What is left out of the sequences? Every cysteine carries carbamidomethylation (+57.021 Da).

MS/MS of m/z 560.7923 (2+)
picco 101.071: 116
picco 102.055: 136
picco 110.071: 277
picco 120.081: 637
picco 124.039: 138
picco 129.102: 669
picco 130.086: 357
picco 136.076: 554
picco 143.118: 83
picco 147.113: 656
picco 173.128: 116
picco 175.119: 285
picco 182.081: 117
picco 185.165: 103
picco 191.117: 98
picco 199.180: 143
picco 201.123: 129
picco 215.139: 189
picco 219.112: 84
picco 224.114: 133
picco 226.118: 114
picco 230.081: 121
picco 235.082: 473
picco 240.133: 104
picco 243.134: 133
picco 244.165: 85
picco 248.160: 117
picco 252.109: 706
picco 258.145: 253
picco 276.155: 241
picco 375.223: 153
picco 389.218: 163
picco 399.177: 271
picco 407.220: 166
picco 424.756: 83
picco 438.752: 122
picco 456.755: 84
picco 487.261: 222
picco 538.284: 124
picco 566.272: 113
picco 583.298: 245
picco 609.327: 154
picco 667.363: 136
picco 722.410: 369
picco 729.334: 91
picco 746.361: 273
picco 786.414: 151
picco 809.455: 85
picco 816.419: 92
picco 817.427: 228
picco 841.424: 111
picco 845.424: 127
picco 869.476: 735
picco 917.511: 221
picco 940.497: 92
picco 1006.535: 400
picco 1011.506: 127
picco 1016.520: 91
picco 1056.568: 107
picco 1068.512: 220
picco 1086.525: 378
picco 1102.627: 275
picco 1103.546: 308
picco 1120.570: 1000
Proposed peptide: NHFLAYVEK - 99%
Modified residues: none
Precursor error: -1.1 ppm
Share of listed intensity explained: 61%
Assignments: 102.055 imm E | 110.071 imm H | 120.081 imm F | 129.102 y1-H2O | 130.086 y1-NH3 | 136.076 imm Y | 147.113 y1 | 224.114 a2 | 235.082 b2-NH3 | 252.109 b2 | 258.145 y2-H2O | 276.155 y2 | 375.223 y3 | 399.177 b3 | 538.284 y4 | 566.272 b5-NH3 | 583.298 b5 | 609.327 y5 | 722.410 y6 | 729.334 b6-NH3 | 746.361 b6 | 845.424 b7 | 869.476 y7 | 1006.535 y8 | 1120.570 precursor

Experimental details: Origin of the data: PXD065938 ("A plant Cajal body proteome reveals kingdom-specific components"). In terms of species, the sample is from Nicotiana benthamiana. Conditions of this sample: material: leaf nuclear fractions and isolated Cajal bodies; extract: fluorescence-activated sorted nuclei and particles, crosslink reversed; method: label-free, Orbitrap Exploris 480, top20 HCD; pooled peak list. For digestion, trypsin was used. These are deconvoluted peaks, so an ion of higher charge, the precursor included, can appear at its 1+ m/z.